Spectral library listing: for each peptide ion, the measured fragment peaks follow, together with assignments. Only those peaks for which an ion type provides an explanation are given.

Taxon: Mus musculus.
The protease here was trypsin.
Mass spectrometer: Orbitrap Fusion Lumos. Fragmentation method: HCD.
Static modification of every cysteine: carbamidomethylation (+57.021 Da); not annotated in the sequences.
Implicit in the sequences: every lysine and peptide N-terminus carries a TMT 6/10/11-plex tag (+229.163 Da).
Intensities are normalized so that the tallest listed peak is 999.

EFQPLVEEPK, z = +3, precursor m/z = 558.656
120.081   41 <imm F>;
183.149   71 <PL-CO internal>;
201.123   30 <VE-CO internal>;
211.144   33 <PL internal>;
229.118   33 <VE internal>;
230.170   114 <cleaved tag>;
231.097   11 <EE-CO internal>;
237.168   83 <y2^2+>;
241.082   17 <EE-H2O internal>;
259.093   17 <EE internal>;
310.213   10 <PLV internal>;
331.218   16 <a1>;
359.213   84 <b1>;
376.276   200 <y1>;
473.329   648 <y2>;
478.286   36 <a2>;
506.281   229 <b2>;
584.361   62 <y3-H2O>;
602.371   58 <y3>;
606.345   109 <a3>;
617.313   13 <b3-NH3>;
634.340   999 <b3>;
713.403   46 <y4-H2O>;
731.410   115 <y4>;
816.481   75 <a5>;
827.450   11 <b5-NH3>;
830.482   89 <y5>;
844.476   215 <b5>;
915.550   14 <a6>;
943.547   30 <b6>;
1072.586   19 <b7>
Estimated confidence: 99%

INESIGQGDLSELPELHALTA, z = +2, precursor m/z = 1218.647
230.170   915 <cleaved tag>;
315.259   129 <a1>;
322.188   242 <LHA internal>;
340.186   344 <ELP internal>;
343.254   256 <b1>;
457.297   248 <b2>;
494.272   125 <y5-H2O>;
548.282   230 <PELHA internal>;
586.340   335 <b3>;
673.372   622 <b4>;
768.444   227 <b5-H2O>;
786.456   707 <b5>;
843.484   152 <b6>;
971.535   446 <b7>;
1028.565   111 <b8>;
1143.585   999 <b9>;
1256.668   385 <b10>;
1325.689   142 <b11-H2O>;
1343.702   216 <b11>;
1444.748   245 <a12>;
1454.727   173 <b12-H2O>;
1472.743   725 <b12>;
1557.840   145 <a13>;
1585.828   694 <b13>
Estimated confidence: 99%

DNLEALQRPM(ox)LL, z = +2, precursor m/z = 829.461
230.170   106 <cleaved tag>;
345.197   84 <b1>;
425.276   31 <y4-CH4SO>;
431.246   19 <a2>;
459.240   67 <b2>;
544.329   56 <a3>;
572.324   74 <b3>;
585.327   91 <b8^2+>;
673.371   41 <a4>;
701.367   173 <b4>;
709.436   26 <y6-CH4SO>;
744.409   22 <a5>;
772.404   240 <b5>;
797.462   999 <precursor-CH4SO^2+>;
822.519   28 <y7-CH4SO>;
857.493   21 <a6>;
885.487   139 <b6>;
893.556   96 <y8-CH4SO>;
985.549   20 <a7>;
1013.545   96 <b7>;
1022.599   67 <y9-CH4SO>;
1135.683   47 <y10-CH4SO>;
1152.620   78 <b8-NH3>;
1249.726   146 <y11-CH4SO>
Estimated confidence: 98%